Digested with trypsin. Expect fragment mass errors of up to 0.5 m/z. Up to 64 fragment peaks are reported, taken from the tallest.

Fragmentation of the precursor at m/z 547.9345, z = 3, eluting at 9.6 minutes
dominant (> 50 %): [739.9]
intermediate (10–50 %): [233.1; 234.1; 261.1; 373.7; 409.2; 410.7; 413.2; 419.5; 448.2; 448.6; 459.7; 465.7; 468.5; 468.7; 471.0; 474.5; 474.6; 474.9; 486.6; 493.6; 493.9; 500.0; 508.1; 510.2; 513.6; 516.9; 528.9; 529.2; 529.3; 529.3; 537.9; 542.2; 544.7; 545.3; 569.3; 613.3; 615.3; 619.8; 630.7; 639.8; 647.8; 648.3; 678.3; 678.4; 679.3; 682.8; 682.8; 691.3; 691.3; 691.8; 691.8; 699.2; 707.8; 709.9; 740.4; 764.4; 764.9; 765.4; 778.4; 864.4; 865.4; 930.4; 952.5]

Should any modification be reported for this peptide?
Yes. Present: a diglycine remnant of ubiquitin on K5.

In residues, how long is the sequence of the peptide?
Length: 14 residues.

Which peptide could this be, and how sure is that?
YPSTK(gg)SGEETTSLK
Confidence in the match: 0.99

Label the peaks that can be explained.
y4+ (448.2) | y6+ (678.3) | y8+ (864.4) | y11++ (647.8) | y13++ (739.9) | b2+ (261.1) | b6+ (778.4) | a2+ (233.1) | b5+ or y12++ (691.3) | precursor-H2O+++ (542.2)

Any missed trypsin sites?
No missed sites.

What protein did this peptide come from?
Heat shock protein 90 (Q6WGI6), residues 413 to 426 (not unique: other genes encoding it, 1).

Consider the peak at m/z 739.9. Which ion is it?
You are looking at y13++ at m/z 739.9, which corresponds to the last 13 residues (PSTKSGEETTSLK), charge 2+.

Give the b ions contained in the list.
b2 and b6.